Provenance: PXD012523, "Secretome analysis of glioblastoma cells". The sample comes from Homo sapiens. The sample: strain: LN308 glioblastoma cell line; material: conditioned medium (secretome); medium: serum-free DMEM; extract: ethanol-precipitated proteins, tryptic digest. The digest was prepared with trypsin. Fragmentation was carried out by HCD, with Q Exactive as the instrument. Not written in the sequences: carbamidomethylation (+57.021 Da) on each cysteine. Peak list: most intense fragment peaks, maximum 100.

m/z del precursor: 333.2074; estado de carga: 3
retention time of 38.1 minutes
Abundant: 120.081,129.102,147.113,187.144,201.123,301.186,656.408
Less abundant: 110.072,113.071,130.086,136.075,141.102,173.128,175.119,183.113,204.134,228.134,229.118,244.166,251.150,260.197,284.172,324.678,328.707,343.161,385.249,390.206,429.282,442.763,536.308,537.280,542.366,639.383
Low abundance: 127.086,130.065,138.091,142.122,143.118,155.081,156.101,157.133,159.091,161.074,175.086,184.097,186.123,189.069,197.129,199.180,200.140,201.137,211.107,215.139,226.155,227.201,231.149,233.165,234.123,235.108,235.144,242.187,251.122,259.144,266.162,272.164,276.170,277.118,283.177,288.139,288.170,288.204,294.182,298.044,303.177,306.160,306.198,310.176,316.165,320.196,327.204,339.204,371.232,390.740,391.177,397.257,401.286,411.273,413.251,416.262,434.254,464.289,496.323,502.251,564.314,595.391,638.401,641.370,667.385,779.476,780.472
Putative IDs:
  IDLNLKGPK (low)
  LDLNLKGPK (low)
Measured neutral mass: 996.600 Da
Fragment matches under the best match: 127.086 GP-CO internal, 129.102 y1-H2O, 130.086 y1-NH3, 147.113 y1, 155.081 GP internal, 186.123 KG internal, 200.140 LN-CO internal, 201.123 a2, 211.107 b2-H2O, 226.155 y2-H2O, 228.134 LN internal, 229.118 b2, 242.187 LK internal, 244.166 y2, 283.177 y3-H2O, 301.186 y3, 320.196 y6-NH3++, 327.204 p-H2O+++, 328.707 y6++, 343.161 DLN internal, 385.249 y7++, 411.273 y4-H2O, 413.251 NLKG internal, 429.282 y4, 434.254 y8-NH3++, 442.763 y8++, 542.366 y5, 639.383 y6-NH3, 656.408 y6